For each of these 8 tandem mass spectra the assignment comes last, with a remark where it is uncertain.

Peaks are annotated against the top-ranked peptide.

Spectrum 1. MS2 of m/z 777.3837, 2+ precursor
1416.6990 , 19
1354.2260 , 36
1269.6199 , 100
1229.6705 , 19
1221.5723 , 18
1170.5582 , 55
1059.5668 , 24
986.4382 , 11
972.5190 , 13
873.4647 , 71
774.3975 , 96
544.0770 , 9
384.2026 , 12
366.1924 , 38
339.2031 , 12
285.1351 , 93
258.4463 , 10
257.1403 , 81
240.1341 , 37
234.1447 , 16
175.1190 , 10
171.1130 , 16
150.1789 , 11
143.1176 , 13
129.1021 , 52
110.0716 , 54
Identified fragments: 1269.6199 -> y12, 285.1351 -> b2, 257.1403 -> a2, 1170.5582 -> y11, 110.0716 -> Imm-H, 129.1021 -> y1-H2O, 366.1924 -> b3-H2O, 1416.6990 -> y13, 234.1447 -> y2, 171.1130 -> internal-VA, 143.1176 -> internal-VA-CO, 384.2026 -> b3, 986.4382 -> y9
Candidates, best first:
1) HFVALSTNEAEVSK plus a sodium ion in place of a proton (+21.982 Da), site not determined 40%
2) something else 60%

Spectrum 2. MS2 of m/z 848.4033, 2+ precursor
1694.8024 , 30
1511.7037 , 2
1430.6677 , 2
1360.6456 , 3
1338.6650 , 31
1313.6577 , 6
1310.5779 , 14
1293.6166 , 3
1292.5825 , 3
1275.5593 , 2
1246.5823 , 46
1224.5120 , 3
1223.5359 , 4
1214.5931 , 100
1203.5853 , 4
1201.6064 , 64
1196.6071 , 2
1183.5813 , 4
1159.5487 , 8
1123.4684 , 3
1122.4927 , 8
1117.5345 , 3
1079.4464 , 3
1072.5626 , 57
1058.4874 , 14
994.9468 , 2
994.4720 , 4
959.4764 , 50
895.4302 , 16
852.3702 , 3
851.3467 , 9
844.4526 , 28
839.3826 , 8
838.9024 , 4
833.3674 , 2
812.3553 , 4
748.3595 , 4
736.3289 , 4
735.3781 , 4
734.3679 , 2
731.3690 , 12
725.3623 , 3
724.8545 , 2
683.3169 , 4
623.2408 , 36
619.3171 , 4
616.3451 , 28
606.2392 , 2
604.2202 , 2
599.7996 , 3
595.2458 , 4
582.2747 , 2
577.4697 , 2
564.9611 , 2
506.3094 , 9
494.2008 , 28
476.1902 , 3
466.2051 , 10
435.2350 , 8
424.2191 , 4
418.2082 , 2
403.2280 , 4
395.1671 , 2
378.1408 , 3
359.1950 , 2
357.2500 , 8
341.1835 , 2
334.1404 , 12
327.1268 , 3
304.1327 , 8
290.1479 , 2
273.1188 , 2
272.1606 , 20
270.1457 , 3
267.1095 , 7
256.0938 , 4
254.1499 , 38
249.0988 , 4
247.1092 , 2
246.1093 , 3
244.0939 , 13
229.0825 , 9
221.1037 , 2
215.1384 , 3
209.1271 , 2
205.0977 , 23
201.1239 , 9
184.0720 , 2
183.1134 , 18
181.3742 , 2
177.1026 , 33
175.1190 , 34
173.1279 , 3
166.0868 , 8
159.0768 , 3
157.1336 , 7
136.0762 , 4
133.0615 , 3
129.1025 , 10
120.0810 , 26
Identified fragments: 1246.5823 -> y10-CH4SO, 254.1499 -> b3-H2O, 175.1190 -> y1, 1694.8024 -> precursor, 120.0810 -> Imm-F, 272.1606 -> b3, 183.1134 -> b2-H2O, 895.4302 -> y7-CH4SO, 1310.5779 -> y10, 1058.4874 -> y8-CH4SO, 201.1239 -> b2, 1122.4927 -> y8, 839.3826 -> precursor-NH3 2+, 435.2350 -> y3, 1159.5487 -> y9-CH4SO, 683.3169 -> y5, 838.9024 -> precursor-H2O 2+, 619.3171 -> y5-CH4SO, 1223.5359 -> y9, 136.0762 -> Imm-Y, 748.3595 -> y6-CH4SO, 812.3553 -> y6, 173.1279 -> a2, 582.2747 -> y4, 418.2082 -> y3-NH3
Candidates, best first:
1) ISAISTYFETM[+15.9949]PYR selected as M+1 90%
PTMs: oxidation on M11
Bonds covered: 10 of 13

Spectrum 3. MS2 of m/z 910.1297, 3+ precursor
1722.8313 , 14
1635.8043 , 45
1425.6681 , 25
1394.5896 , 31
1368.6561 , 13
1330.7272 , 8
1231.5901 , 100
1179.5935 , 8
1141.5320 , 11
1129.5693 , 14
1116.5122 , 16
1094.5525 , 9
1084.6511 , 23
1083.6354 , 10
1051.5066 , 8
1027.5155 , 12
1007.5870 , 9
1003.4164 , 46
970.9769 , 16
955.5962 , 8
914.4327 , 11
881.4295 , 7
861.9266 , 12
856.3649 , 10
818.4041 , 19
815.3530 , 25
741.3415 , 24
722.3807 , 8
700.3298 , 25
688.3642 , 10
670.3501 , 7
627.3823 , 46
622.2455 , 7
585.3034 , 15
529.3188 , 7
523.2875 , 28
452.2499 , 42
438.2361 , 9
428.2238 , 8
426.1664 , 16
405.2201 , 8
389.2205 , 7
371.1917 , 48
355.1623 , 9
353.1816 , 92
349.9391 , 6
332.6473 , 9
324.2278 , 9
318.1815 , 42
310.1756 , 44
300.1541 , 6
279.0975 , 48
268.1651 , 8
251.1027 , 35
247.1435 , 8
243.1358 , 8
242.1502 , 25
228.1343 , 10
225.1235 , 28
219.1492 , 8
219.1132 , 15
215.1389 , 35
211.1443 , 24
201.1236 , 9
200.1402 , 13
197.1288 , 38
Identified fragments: 1231.5901 -> y10, 353.1816 -> b3-H2O, 371.1917 -> b3, 1635.8043 -> y14, 310.1756 -> y2, 318.1815 -> internal-VAF, 452.2499 -> b4-H2O, 215.1389 -> a2, 523.2875 -> b5-H2O, 225.1235 -> b2-H2O, 1425.6681 -> y12, 242.1502 -> internal-LQ, 815.3530 -> y6, 700.3298 -> y5, 211.1443 -> internal-PL, 818.4041 -> y14 2+, 970.9769 -> y17 2+, 585.3034 -> y4, 219.1132 -> internal-AF, 1722.8313 -> y15, 1129.5693 -> y20 2+, 200.1402 -> internal-QV-CO, 1368.6561 -> y11, 1027.5155 -> y8, 861.9266 -> y15 2+, 914.4327 -> y7, 688.3642 -> b6, 228.1343 -> internal-QV, 438.2361 -> y3, 247.1435 -> internal-FV, 268.1651 -> internal-PLG, 219.1492 -> internal-FV-CO, 243.1358 -> b2, 670.3501 -> b6-H2O, 389.2205 -> internal-AFVA
Candidates, best first:
1) ELQVAFVAFSPLGHGFLVDDFQYK selected as M+1 99%
PTMs: none
Bonds covered: 17 of 23

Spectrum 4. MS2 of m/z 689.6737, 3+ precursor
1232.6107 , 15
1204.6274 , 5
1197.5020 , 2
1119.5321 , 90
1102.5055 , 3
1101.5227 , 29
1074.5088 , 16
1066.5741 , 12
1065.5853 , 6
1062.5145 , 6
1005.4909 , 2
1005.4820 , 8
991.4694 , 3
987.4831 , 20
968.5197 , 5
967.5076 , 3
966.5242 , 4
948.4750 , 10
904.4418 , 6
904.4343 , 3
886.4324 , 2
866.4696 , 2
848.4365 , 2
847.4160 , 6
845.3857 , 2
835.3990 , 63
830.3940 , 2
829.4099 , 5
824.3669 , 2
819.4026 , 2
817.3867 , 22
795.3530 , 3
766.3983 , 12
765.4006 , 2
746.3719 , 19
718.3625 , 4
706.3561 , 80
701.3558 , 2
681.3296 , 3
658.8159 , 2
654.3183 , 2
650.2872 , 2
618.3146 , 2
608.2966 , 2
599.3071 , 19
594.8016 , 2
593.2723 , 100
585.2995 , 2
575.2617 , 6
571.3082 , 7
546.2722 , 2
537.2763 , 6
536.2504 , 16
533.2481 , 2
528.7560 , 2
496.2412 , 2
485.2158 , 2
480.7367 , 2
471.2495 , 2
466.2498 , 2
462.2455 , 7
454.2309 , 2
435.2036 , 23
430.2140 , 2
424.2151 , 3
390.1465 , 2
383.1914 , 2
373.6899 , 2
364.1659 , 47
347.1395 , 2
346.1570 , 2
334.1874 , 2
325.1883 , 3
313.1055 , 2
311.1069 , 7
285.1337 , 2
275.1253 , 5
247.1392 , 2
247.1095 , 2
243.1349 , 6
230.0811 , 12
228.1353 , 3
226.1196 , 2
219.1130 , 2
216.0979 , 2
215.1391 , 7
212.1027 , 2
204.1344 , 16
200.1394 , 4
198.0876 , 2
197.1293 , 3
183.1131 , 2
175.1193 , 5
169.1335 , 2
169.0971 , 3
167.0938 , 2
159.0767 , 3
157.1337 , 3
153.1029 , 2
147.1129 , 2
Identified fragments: 593.2723 -> y6, 1119.5321 -> b10, 706.3561 -> y7, 835.3990 -> y8, 364.1659 -> y3, 1101.5227 -> b10-H2O, 435.2036 -> y4, 817.3867 -> y8-H2O, 987.4831 -> b9-H2O, 599.3071 -> b5, 746.3719 -> b6, 536.2504 -> y5, 204.1344 -> y2, 1232.6107 -> b11, 948.4750 -> y9, 571.3082 -> a5, 462.2455 -> b4, 215.1391 -> internal-IE-CO, 904.4418 -> b8, 243.1349 -> internal-IE, 847.4160 -> b7, 575.2617 -> y6-H2O, 1062.5145 -> y10, 829.4099 -> b7-H2O, 275.1253 -> internal-HH, 1204.6274 -> a11, 200.1394 -> internal-NI-CO, 325.1883 -> b3, 424.2151 -> b7 2+, 228.1353 -> internal-NI, 159.0767 -> internal-TG, 197.1293 -> internal-PV, 681.3296 -> b12 2+, 1102.5055 -> b10-NH3, 373.6899 -> b6 2+, 1005.4909 -> b9, 471.2495 -> internal-PVHH, 169.1335 -> internal-PV-CO, 334.1874 -> internal-PVH, 216.0979 -> internal-TN, 347.1395 -> y3-NH3, 226.1196 -> b2, 608.2966 -> b11-NH3 2+, 147.1129 -> y1, 285.1337 -> internal-HF, 390.1465 -> internal-GTAC[+57.0215], 346.1570 -> y3-H2O, 198.0876 -> internal-TN-H2O, 618.3146 -> internal-PVHHF, 886.4324 -> b8-H2O
Candidates, best first:
1) [+57.0215]-APVHHFTGTNIELGTAC[+57.0215]GK 75%
2) something else 25%

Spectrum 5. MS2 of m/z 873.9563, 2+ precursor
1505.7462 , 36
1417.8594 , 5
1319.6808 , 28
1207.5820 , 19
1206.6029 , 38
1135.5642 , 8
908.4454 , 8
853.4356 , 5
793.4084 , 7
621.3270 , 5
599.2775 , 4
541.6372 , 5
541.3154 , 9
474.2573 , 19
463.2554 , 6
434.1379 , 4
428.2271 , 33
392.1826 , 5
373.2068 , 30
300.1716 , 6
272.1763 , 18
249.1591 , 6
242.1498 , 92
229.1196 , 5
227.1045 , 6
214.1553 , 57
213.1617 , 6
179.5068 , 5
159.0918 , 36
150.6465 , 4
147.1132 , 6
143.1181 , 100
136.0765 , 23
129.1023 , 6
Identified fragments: 143.1181 -> a1, 242.1498 -> b2, 214.1553 -> a2, 1206.6029 -> y11, 159.0918 -> Imm-W, 1505.7462 -> y13, 428.2271 -> b3, 373.2068 -> y3, 1319.6808 -> y12, 474.2573 -> y4, 272.1763 -> internal-WL-CO, 541.3154 -> b4, 908.4454 -> y8, 1135.5642 -> y10, 793.4084 -> y7, 300.1716 -> internal-WL, 227.1045 -> internal-PE, 129.1023 -> y1-H2O, 147.1132 -> y1, 229.1196 -> internal-LD, 621.3270 -> y5
Candidates, best first:
1) [+57.0215]-IAWLANLDTAFTPEK 65%
2) something else 35%

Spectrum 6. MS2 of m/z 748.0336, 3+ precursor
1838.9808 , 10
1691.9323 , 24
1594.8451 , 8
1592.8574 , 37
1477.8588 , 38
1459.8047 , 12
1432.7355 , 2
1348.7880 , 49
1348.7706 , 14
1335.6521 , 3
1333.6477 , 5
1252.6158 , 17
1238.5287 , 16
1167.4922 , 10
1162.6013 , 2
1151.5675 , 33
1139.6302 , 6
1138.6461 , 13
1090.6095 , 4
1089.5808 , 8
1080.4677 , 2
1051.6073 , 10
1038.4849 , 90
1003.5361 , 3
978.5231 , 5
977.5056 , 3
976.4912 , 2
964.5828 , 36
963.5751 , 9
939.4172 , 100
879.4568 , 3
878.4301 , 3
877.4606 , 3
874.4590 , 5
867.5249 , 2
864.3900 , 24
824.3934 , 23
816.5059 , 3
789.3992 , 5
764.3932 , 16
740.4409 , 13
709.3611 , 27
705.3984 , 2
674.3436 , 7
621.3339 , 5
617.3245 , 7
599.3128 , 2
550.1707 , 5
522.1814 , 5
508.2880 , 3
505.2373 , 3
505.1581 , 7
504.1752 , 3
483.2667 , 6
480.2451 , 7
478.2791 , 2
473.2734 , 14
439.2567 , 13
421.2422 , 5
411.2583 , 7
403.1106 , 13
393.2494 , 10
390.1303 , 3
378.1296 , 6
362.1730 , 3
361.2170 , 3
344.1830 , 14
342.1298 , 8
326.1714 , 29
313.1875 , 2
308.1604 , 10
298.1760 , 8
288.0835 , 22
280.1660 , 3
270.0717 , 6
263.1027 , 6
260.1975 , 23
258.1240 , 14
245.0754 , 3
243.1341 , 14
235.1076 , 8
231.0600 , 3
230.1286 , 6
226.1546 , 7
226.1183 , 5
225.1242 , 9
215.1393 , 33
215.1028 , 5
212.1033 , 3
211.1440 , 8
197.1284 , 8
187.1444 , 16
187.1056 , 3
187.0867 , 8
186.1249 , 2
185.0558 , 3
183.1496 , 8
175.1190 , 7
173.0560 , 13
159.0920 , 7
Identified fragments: 1348.7880 -> y13, 1592.8574 -> y15, 964.5828 -> y9, 709.3611 -> y20 3+, 1691.9323 -> y16, 260.1975 -> y2, 288.0835 -> b3, 403.1106 -> b4, 1138.6461 -> y11, 173.0560 -> b2, 1459.8047 -> y14-H2O, 1051.6073 -> y10, 1838.9808 -> y17, 342.1298 -> internal-DEP, 298.1760 -> internal-PLS, 480.2451 -> internal-PPVAD, 270.0717 -> b3-H2O, 378.1296 -> internal-DDF, 522.1814 -> a5, 550.1707 -> b5, 280.1660 -> internal-PLS-H2O, 977.5056 -> y18 2+, 362.1730 -> internal-DFV, 361.2170 -> y7-H2O 2+, 313.1875 -> internal-SPK, 867.5249 -> y8
Candidates, best first:
1) DGDDFVDEPLSSPKPPVADIK selected as M+1 99%
PTMs: none
Bonds covered: 12 of 20

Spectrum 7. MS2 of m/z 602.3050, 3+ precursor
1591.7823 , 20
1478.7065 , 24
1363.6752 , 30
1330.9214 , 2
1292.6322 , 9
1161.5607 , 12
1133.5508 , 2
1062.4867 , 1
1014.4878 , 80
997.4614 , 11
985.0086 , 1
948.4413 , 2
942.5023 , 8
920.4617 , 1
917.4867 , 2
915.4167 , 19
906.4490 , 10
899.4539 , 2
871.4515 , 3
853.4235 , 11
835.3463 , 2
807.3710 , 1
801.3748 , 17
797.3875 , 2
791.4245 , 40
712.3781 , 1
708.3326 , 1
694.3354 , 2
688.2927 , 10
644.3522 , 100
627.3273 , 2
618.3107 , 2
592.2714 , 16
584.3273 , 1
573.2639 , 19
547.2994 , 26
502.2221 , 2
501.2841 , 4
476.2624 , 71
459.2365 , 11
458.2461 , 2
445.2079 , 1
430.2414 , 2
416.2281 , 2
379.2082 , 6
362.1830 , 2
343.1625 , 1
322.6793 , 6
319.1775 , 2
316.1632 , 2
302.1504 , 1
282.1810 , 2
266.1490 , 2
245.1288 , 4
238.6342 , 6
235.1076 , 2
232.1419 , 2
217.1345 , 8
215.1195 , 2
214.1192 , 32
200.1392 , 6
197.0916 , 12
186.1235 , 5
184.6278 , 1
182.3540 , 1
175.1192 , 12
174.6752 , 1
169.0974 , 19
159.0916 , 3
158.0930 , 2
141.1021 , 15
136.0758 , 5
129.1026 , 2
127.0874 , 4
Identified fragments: none
Candidates, best first: no confident match

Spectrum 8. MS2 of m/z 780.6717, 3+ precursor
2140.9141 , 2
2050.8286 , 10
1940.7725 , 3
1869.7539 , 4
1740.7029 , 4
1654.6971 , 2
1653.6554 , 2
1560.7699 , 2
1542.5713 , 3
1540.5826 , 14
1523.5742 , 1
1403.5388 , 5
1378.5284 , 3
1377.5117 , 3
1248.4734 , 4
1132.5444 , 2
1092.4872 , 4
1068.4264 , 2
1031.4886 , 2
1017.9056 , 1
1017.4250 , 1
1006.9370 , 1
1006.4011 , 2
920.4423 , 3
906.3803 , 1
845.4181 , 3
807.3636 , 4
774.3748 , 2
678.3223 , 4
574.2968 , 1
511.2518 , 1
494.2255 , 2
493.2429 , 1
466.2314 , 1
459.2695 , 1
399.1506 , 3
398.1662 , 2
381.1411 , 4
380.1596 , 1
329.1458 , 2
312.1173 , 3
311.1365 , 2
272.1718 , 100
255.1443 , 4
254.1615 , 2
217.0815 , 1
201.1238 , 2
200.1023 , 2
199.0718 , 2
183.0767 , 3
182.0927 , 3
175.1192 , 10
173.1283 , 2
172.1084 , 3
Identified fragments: 272.1718 -> y2, 2050.8286 -> b17-H2O, 175.1192 -> y1, 1403.5388 -> b12-NH3, 678.3223 -> y5, 807.3636 -> y6, 1092.4872 -> y9, 255.1443 -> y2-NH3, 399.1506 -> b4-NH3, 182.0927 -> b2-H2O, 183.0767 -> b2-NH3, 920.4423 -> y7, 312.1173 -> b3-NH3, 172.1084 -> a2, 201.1238 -> internal-SL, 254.1615 -> y2-H2O, 1068.4264 -> b9-NH3, 2140.9141 -> y17, 200.1023 -> b2, 173.1283 -> internal-SL-CO, 329.1458 -> b3, 311.1365 -> b3-H2O, 398.1662 -> b4-H2O, 199.0718 -> internal-ES-H2O, 511.2518 -> b5-H2O, 906.3803 -> y14 2+, 217.0815 -> internal-ES
Candidates, best first:
1) QAESLYENQYGDLEQYDPR with a sodium ion in place of a proton (+21.982 Da); the site is not settled 90%

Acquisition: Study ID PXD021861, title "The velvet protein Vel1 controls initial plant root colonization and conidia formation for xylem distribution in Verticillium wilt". The specimen is from Verticillium dahliae JR2. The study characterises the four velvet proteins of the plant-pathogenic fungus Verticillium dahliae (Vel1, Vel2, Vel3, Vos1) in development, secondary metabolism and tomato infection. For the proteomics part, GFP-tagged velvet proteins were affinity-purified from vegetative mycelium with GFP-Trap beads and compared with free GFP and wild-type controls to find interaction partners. Enzyme: trypsin. Measurements were performed with Q Exactive HF as the instrument. Note that fragments of known charge are reported as if singly charged.